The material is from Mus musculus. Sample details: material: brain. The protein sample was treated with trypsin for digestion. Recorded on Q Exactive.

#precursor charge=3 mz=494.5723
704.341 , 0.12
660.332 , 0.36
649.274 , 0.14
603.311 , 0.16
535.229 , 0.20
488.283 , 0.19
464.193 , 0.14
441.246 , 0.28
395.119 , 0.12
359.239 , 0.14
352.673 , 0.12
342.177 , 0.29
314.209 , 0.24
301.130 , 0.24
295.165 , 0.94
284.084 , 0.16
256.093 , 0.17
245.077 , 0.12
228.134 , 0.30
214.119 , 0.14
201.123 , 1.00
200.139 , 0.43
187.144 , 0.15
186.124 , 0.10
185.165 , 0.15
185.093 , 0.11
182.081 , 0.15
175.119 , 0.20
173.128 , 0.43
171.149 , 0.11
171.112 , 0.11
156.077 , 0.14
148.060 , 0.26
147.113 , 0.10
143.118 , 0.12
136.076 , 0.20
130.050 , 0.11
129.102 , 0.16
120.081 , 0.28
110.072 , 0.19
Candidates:
1. YHYAVSTGDEALR: 99%
Monoisotopic mass: 1480.6947 Da
Share of listed intensity explained: 22%
From protein: BTB/POZ domain-containing protein 17 (Btbd17, Q9DB72)
Measured neutral mass: 1480.695 Da
Fragment annotation:
  175.119 y1+
  359.239 y3+
  488.283 y4+
  603.311 y5+
  660.332 y6+
  301.130 b2+
  464.193 b3+
  535.229 b4+
  110.072 imm(H)
  136.076 imm(Y)